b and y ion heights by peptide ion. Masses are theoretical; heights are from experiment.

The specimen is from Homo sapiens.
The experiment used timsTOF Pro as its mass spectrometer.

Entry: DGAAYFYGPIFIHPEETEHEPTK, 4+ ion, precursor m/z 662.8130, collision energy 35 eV
- 244.093 | 428 [b3],
- 315.130 | 380 [b4],
- 345.213 | 833 [y3],
- 611.315 | 539 [y5],
- 625.262 | 500 [b6],
- 667.305 | 833 [y11++],
- 723.847 | 682 [y12++],
- 797.381 | 706 [y13++],
- 841.405 | 714 [y7],
- 902.449 | 864 [y15++],
- 930.960 | 531 [y16++],
- 970.448 | 373 [y8],
- 1012.492 | 999 [y17++],
- 1086.026 | 373 [y18++],
- 1196.543 | 214 [y10],
- 1333.602 | 428 [y11]

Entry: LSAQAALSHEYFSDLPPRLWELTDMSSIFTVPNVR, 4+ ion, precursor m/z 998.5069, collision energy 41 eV
- 485.283 | 325 [y4],
- 584.352 | 350 [y5],
- 685.399 | 999 [y6],
- 742.409 | 229 [b8],
- 832.468 | 675 [y7],
- 945.552 | 159 [y8],
- 1119.616 | 305 [y10],
- 1142.081 | 560 [b20++],
- 1206.603 | 763 [b21++],
- 1263.145 | 477 [b22++],
- 1337.189 | 375 [y23++],
- 1523.734 | 414 [b27++]

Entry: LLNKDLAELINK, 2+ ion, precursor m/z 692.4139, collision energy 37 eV
- 261.156 | 737 [y2],
- 469.313 | 818 [b4],
- 584.340 | 928 [b5],
- 616.366 | 959 [y5],
- 687.404 | 575 [y6],
- 697.424 | 858 [b6],
- 800.488 | 414 [y7],
- 897.504 | 596 [b8],
- 915.515 | 565 [y8],
- 1010.588 | 656 [b9],
- 1157.652 | 949 [y10],
- 1237.715 | 999 [b11]

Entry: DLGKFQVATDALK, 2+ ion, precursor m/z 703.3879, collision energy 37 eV
- 414.235 | 455 [b4],
- 547.309 | 428 [y5],
- 561.303 | 999 [b5],
- 618.346 | 557 [y6],
- 689.362 | 482 [b6],
- 717.414 | 741 [y7],
- 788.430 | 428 [b7],
- 845.473 | 510 [y8],
- 859.467 | 428 [b8],
- 992.541 | 136 [y9],
- 1075.542 | 530 [b10],
- 1146.579 | 61 [b11]

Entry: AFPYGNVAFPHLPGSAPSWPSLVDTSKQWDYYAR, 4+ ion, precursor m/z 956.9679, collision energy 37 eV
- 536.250 | 412 [b5],
- 572.283 | 412 [y4],
- 601.293 | 999 [b11++],
- 749.362 | 587 [b7],
- 1100.029 | 648 [y18++],
- 1256.101 | 894 [y22++]

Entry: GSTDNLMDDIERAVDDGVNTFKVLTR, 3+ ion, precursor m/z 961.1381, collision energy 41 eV
- 276.167 | 449 [y2],
- 475.178 | 514 [b5],
- 539.324 | 890 [y9++],
- 567.835 | 521 [y10++],
- 625.349 | 659 [y11++],
- 763.482 | 608 [y6],
- 767.915 | 999 [y14++],
- 834.330 | 333 [b8],
- 845.965 | 905 [y15++],
- 864.530 | 449 [y7],
- 902.886 | 717 [b17++],
- 910.487 | 579 [y16++],
- 967.029 | 695 [y17++],
- 978.573 | 166 [y8],
- 1077.641 | 166 [y9],
- 1082.056 | 210 [y19++],
- 1134.663 | 217 [y10],
- 1147.576 | 984 [y20++],
- 1204.118 | 485 [y21++],
- 1318.653 | 659 [y23++]